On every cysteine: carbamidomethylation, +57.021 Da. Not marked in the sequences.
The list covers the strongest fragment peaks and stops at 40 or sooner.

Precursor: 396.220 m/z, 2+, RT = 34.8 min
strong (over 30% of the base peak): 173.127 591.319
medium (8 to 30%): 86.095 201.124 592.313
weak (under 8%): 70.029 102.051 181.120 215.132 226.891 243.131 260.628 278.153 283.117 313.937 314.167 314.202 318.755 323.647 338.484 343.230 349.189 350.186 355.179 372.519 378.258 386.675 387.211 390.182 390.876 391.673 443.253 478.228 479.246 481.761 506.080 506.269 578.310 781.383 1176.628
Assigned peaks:
- 173.127: a2
- 591.319: y5
- 201.124: b2
- 86.095: imm(L/I)
- 314.202: b3
- 243.131: int. IE
- 443.253: b4
- 387.211: p-H2O++
- 478.228: y4
- 349.189: y3
- 278.153: y2
Top candidate: SIIEAMK (prob. 0.80)

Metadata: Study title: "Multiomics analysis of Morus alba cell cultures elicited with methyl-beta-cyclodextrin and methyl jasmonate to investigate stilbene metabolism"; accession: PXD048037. The sample was prepared from Morus alba. Recorded for this sample: material: suspension culture cells; extract: total protein, phenol extraction, tryptic digest. The peptides result from digestion with trypsin. Instrument and fragmentation method: 6550 iFunnel Q-TOF LC/MS, CID.